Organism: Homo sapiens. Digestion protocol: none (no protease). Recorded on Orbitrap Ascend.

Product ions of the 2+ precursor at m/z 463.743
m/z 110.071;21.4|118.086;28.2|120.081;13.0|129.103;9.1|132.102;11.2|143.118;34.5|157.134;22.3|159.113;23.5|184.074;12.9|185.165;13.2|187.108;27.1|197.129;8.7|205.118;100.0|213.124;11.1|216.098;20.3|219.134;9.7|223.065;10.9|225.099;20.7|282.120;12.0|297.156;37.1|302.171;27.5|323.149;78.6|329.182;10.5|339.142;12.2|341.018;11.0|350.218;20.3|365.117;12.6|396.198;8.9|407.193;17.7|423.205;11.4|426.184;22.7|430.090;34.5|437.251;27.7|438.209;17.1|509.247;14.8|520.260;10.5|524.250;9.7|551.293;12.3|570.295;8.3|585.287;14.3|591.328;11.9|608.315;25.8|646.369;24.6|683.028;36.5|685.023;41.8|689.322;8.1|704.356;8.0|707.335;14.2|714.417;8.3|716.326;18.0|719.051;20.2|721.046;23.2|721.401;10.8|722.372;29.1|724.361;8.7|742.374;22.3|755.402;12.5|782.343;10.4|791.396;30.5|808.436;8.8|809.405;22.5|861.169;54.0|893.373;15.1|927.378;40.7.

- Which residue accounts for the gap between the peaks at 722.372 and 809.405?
  For a gap of 87.033, the match is serine (S), with residue mass 87.032.

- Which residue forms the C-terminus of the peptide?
  It is valine (V).

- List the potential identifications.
  VLHSPGMSV
Est. probability: 0.98
Competing matches: nothing close

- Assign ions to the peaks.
  118.086 = y1, 205.118 = y2, 350.218 = b3, 437.251 = b4, 591.328 = b6, 722.372 = b7, 809.405 = b8, 187.108 = y2-H2O, 704.356 = b7-H2O, 791.396 = b8-H2O, 396.198 = b8-H2O²⁺, 185.165 = a2, 110.071 = immonium H
Further peaks fit a co-eluting peptide: AVNSHVISV [z=2] - 509.247 = b5, 608.315 = b6, 721.401 = b7, 755.402 = y7, 808.436 = b8